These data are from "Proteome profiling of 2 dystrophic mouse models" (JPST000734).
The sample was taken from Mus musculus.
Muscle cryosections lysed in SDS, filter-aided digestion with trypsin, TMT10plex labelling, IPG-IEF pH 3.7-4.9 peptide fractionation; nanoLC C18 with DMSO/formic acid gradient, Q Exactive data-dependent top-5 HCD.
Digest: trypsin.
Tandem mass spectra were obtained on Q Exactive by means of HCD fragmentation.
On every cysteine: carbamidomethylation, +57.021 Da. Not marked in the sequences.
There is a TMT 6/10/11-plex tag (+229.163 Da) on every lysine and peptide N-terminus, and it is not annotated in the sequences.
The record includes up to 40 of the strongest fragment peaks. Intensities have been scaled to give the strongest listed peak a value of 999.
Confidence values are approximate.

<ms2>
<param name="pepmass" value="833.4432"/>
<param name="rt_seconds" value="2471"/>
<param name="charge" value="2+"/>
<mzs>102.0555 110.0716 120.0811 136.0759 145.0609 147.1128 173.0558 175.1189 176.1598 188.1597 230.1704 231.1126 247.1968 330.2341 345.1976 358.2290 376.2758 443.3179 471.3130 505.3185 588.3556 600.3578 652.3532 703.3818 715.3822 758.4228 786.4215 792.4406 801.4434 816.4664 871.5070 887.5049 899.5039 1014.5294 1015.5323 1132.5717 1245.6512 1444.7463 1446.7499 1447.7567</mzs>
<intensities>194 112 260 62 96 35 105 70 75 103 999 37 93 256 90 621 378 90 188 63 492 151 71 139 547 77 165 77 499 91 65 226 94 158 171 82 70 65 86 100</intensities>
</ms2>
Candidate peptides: {"QIQ(deam)DAIDM(ox)EK": "99%"}
Modifications: deamidation on Q3 and oxidation on M8 | Formula: C65[13C]8H122N14[15N]2O25S | Theoretical neutral mass: 1664.8697 Da | Error: +1.3 ppm | Share of listed intensity explained: 78% | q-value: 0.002 | Protein match: ATP synthase peripheral stalk subunit b, mitochondrial (Atp5pb, Q9CQQ7) | Location: 145-154 | Order not fixed by the main ion series: none
Explained peaks:
E immonium: 102.06
intact tag: 230.17
a1: 330.23
b1: 358.23
y1: 376.28
a2: 443.32
b2: 471.31
y2: 505.32
y3-CH4SO: 588.36
b3: 600.36
y3: 652.35
y4-CH4SO: 703.38
b4: 715.38
a5: 758.42
b5: 786.42
prec-CH4SO++: 801.44
y5-CH4SO: 816.47
a6: 871.51
y6-CH4SO: 887.50
b6: 899.50
b7: 1014.53
b7 isotope: 1015.53